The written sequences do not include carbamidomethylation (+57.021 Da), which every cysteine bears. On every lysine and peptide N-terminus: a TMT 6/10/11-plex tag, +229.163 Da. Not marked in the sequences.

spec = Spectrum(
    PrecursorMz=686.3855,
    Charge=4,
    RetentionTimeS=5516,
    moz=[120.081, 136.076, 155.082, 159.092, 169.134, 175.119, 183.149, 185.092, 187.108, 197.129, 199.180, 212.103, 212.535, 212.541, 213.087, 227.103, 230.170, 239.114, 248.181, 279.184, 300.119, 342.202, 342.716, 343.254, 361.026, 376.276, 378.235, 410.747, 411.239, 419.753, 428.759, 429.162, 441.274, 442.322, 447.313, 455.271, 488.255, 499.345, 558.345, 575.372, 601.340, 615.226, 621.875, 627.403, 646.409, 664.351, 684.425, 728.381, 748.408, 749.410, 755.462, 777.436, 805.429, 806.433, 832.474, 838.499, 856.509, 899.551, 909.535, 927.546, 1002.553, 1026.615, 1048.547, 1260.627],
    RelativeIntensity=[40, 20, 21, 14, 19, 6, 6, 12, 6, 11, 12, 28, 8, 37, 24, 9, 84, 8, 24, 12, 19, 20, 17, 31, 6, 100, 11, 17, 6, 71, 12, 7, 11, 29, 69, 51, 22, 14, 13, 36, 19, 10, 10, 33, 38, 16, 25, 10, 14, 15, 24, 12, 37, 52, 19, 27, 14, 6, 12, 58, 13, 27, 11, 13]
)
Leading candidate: LVGQGATAVLLDVPDSEGESQAK, probability 90%
Molecular formula: C113[13C]8H202N28[15N]2O41 | Monoisotopic mass: 2741.4853 Da | Error: +10.1 ppm | Explained intensity: 45% | Bond coverage: 12 of 22 | Source protein: 3-hydroxyacyl-CoA dehydrogenase type-2 (Hsd17b10, O08756) | Protein's organism: Mus musculus | Measured neutral mass: 2741.513 Da
Peaks accounted for:
230.170 whole tag
300.119 PDS internal
342.202 LLD internal
343.254 b1
376.276 y1
429.162 PDSE internal
441.274 VLLD internal
442.322 b2
447.313 y2
499.345 b3
558.345 y3-NH3
575.372 y3
615.226 PDSEGE internal
627.403 b4
684.425 b5
755.462 b6
838.499 b7-H2O
856.509 b7
899.551 a8
909.535 b8-H2O
927.546 b8
1026.615 b9

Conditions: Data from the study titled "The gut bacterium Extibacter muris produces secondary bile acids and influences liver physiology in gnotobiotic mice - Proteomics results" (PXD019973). The sample material stems from Mus musculus. The enzyme used for digestion was trypsin. Tandem mass spectra were obtained on Q Exactive HF.